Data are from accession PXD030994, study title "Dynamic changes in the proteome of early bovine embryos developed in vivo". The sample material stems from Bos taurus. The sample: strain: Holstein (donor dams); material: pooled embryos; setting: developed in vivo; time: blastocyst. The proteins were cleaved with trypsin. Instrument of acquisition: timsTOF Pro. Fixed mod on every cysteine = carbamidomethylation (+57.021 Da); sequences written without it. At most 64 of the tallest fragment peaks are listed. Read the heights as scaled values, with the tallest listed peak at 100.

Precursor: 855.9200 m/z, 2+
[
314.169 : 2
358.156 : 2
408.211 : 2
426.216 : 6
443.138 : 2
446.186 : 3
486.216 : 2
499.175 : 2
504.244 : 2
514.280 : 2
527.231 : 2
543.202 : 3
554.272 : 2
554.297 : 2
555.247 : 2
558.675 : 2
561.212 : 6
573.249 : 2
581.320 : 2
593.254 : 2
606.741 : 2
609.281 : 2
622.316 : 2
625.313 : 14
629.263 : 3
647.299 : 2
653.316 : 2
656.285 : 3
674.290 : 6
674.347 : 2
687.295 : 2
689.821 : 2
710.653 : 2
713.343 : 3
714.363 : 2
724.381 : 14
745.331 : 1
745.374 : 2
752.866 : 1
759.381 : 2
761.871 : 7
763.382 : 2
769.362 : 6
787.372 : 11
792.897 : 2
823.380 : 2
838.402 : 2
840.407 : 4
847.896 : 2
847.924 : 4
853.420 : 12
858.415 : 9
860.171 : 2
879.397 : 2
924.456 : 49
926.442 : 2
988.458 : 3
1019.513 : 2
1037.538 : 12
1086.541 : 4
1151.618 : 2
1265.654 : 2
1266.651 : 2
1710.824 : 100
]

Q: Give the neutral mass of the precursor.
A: Subtract 1.00728 from the m/z and multiply the result by 2: 1709.825 Da.

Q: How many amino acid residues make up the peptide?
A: It has 16 residues.

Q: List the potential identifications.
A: TSQEDLLAEVAQGHGR (0.99)

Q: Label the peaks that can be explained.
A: 314.169: LAE internal, 358.156: EDL internal, 426.216: y4, 446.186: b4, 486.216: QEDL internal, 543.202: b5-H2O, 554.272: y5, 561.212: b5, 625.313: y6, 656.285: b6-H2O, 674.290: b6, 724.381: y7, 752.866: y14-H2O^2, 759.381: a7, 761.871: y14^2, 769.362: b7-H2O, 787.372: b7, 840.407: b8-H2O, 853.420: y8, 858.415: b8, 924.456: y9, 1019.513: y10-H2O, 1037.538: y10, 1086.541: b10, 1265.654: y12, 1266.651: y12 13C, 1710.824: precursor

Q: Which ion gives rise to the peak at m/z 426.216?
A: The peak at m/z 426.216 belongs to y4, i.e. the last 4 residues (GHGR), charge 1+.

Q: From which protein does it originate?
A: Zinc finger CCCH domain-containing protein 14 (ZC3H14, Q3ZC82), residues 389 to 404.